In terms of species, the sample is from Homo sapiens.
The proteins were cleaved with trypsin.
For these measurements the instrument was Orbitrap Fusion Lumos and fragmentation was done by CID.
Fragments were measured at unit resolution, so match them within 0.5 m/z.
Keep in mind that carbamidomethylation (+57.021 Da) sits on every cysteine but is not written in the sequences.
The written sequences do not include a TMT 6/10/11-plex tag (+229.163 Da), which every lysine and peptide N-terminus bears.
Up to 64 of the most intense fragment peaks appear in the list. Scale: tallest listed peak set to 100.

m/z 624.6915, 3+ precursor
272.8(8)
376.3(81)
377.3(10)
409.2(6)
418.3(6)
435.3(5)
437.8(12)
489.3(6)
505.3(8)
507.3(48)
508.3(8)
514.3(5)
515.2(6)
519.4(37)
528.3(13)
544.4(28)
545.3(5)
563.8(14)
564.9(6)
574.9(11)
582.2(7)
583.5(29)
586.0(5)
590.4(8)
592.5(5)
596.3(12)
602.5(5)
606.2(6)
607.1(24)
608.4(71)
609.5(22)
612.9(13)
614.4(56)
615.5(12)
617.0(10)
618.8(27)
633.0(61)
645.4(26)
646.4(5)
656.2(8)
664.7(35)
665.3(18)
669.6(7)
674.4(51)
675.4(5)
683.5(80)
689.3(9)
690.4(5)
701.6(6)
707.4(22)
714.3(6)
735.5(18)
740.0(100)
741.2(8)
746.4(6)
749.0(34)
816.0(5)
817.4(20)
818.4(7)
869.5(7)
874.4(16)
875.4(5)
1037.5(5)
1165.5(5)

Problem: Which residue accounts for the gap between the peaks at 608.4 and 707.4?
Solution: The observed gap, 99.0, agrees with the residue mass of valine (V), 99.1.

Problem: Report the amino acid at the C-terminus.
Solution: Lysine, i.e. K.

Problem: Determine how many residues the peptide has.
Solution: Its length is 12 residues.

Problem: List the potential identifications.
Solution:
1. LQAFQGYQVTMK 99%

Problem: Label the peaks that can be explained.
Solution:
376.3 y1
377.3 y1 isotope
418.3 y5 2+
437.8 b6 2+
489.3 y2-H2O
507.3 y2
508.3 y2 isotope
514.3 a3
519.4 b7 2+
528.3 y7 2+
583.5 b8 2+ or y8-H2O 2+
608.4 y3
609.5 y3 isotope
618.8 precursor-H2O 3+
633.0 b9 2+
674.4 b10-H2O 2+
683.5 b10 2+
689.3 b4
701.6 y10 2+
707.4 y4
740.0 b11-H2O 2+
749.0 b11 2+
817.4 b5
874.4 b6
875.4 b6 isotope
1037.5 b7